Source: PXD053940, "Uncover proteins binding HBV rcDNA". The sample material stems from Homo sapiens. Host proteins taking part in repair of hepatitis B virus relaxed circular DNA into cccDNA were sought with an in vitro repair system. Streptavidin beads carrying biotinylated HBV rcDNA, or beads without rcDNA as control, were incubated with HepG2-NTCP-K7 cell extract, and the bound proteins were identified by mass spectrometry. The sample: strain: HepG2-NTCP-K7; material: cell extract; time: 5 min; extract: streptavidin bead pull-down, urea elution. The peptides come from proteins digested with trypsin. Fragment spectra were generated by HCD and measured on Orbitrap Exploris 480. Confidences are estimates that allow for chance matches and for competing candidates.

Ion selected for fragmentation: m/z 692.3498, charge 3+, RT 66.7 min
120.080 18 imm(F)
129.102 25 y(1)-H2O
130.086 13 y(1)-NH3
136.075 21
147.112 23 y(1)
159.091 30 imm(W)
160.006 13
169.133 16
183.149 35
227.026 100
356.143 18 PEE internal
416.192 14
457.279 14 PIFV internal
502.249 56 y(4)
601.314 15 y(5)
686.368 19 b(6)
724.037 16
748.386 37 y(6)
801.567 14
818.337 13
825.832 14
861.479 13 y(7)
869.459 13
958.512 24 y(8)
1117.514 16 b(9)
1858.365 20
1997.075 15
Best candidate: KLSEIDWMNPIFVPEEK - 90%
Modified residues: none
Elemental formula: C96H147N21O28S
Precursor error: -8.2 ppm
Explained intensity: 51%
Bonds covered: 7 of 16
Source protein: Diacylglycerol kinase kappa (DGKK, Q5KSL6)
Position in protein: 1190-1206
Organism: Homo sapiens
Measured neutral mass: 2074.028 Da